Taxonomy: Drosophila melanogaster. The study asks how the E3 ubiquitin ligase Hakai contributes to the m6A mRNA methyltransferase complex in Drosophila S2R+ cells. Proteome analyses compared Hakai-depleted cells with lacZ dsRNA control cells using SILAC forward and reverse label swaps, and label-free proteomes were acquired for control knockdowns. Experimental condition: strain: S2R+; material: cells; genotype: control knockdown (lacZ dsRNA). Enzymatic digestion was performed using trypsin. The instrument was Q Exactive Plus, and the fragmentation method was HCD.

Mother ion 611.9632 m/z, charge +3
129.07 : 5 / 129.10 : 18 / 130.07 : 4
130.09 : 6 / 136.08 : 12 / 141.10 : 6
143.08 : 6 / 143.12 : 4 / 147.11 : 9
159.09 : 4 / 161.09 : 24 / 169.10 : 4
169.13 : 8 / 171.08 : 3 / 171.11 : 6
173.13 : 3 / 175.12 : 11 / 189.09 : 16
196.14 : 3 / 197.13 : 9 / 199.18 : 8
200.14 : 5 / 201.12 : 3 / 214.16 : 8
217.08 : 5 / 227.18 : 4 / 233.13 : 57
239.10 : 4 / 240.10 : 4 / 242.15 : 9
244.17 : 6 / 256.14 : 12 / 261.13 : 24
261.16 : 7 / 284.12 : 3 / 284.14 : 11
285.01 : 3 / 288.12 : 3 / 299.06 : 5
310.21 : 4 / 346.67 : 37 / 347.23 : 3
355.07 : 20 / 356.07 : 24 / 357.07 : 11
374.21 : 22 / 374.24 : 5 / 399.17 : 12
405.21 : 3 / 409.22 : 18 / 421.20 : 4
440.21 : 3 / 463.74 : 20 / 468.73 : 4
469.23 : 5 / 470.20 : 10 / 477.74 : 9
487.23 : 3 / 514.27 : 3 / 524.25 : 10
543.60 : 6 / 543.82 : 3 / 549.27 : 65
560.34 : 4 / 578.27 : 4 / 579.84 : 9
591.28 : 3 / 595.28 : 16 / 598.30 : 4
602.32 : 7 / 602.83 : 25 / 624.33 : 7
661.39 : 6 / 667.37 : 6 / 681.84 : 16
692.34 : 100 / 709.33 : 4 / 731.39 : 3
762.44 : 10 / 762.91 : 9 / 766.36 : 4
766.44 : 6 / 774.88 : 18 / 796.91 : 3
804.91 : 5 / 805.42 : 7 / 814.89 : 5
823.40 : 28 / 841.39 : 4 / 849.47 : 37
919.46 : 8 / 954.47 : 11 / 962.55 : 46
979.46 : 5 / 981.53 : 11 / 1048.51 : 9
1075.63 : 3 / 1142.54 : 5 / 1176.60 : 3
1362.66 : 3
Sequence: TSPWDAKENLPADYAR (high)
Mods: none
Elemental formula: C81H120N22O27
Theoretical neutral mass: 1832.8693 Da
Precursor mass error: -0.8 ppm
Bond coverage: 13 of 15
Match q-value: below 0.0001
Fragment assignments: 692.34 y(6); 549.27 y(14) 3+; 346.67 y(6) 2+; 823.40 y(14) 2+; 161.09 a(2); 774.88 y(13) 2+; 409.22 y(3); 189.09 b(2); 595.28 y(5); 681.84 y(12) 2+; 399.17 internal PWD; 136.08 imm. Y; 175.12 y(1); 524.25 y(4); 470.20 internal PWDA; 1048.51 y(9); 919.46 y(8); 805.42 y(7); 624.33 y(11) 2+; 1142.54 b(10); 814.89 y(14)-NH3 2+; 766.36 y(13)-NH3 2+; 159.09 imm. W; 598.30 internal PWDAK; 1176.60 y(10); 284.12 internal PAD; 1362.66 y(12); 171.08 b(2)-H2O